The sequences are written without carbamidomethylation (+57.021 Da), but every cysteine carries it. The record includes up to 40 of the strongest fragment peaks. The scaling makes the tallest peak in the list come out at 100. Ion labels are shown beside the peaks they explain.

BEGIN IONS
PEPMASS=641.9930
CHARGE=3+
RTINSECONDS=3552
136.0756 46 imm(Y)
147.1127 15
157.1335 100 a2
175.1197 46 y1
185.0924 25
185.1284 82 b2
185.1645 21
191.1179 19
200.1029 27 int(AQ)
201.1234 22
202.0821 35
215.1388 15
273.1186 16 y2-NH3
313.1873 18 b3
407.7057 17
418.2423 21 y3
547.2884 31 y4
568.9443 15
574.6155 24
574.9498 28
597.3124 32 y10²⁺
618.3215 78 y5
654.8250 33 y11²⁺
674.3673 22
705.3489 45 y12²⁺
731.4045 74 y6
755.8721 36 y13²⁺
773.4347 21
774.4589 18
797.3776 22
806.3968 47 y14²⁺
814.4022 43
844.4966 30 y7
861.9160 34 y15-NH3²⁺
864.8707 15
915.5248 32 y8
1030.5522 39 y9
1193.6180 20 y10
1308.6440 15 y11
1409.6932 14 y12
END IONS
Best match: LAQTTTDYDALLAEKDR (high, 99%)
PTMs: none
Calculated mass: 1922.9585 Da
Precursor mass error: -0.7 ppm
Cleavages seen: 14 of 16
Measured neutral mass: 1922.957 Da
Order not shown by the fragments: L1-A2, K15-D16

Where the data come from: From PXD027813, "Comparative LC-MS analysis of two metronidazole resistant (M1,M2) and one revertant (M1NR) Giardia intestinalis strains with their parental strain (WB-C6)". The sample is from Giardia lamblia ATCC 50803. Conditions of this sample: material: trophozoite cells; medium: TYI-S-33; strain: WB-C6; genotype: parental, metronidazole sensitive. enzyme=trypsin. Recorded with HCD fragmentation (instrument: Q Exactive Plus).